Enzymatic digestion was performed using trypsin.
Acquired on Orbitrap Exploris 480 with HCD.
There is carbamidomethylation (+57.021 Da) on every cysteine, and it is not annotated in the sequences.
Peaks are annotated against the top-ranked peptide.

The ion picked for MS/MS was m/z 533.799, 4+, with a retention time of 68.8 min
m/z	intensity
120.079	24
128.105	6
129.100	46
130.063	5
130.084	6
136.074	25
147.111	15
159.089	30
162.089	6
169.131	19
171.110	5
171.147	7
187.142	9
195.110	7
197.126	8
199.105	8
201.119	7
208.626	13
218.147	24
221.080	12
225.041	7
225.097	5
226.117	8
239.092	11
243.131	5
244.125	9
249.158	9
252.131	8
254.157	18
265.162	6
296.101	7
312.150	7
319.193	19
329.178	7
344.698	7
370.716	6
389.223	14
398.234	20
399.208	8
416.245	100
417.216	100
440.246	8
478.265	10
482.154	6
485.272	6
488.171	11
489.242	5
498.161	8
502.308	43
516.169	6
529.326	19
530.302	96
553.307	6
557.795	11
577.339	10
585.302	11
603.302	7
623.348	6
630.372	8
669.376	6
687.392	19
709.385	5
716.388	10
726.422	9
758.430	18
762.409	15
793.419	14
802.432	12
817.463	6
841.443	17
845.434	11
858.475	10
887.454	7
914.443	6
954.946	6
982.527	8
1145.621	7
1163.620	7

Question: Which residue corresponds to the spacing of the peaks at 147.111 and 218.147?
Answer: Gap of 71.036 observed, consistent with residue mass 71.037 for alanine (A).

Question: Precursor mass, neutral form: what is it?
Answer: (m/z − 1.00728) × 4 = 2131.167 Da.

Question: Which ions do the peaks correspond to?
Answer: y1 at 147.111; y2 at 218.147; y3 at 319.193; y4 at 416.245; y4^2 at 208.626; y5 at 529.326; y6 at 630.372; y7 at 687.392; y8 at 758.430; y11 at 1163.620; y16^2 at 858.475; b2 at 254.157; b3 at 417.216; b4 at 530.302; b6 at 726.422; b7 at 841.443; b8^2 at 485.272; b10^2 at 623.348; y1-H2O at 129.100; y1-NH3 at 130.084; y2-NH3 at 201.119; y4-H2O at 398.234; y7-H2O at 669.376; y8-H2O^2 at 370.716; b3-H2O at 399.208; b6-NH3 at 709.385; b9-H2O^2 at 557.795; b14-H2O^2 at 793.419; a3 at 389.223; a4 at 502.308; PV-CO internal at 169.131; PT-CO internal at 171.110; PV internal at 197.126; PT internal at 199.105; LE internal at 243.131; DK internal at 244.125; PVD internal at 312.150; PVDK internal at 440.246; PVDKY internal at 603.302; PVDKYL internal at 716.388; imm(Y) at 136.074

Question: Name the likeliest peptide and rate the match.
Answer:
#1 RPYIPVDKYLEAGTLPTAK	99%

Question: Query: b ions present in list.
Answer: b2, b3, b4, b6, b7, b8 and b10.

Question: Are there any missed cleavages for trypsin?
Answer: 1 found, after K8.

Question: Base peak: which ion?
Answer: The signal at m/z 417.216 is annotated b3: the first 3 residues (RPY), charge 1+.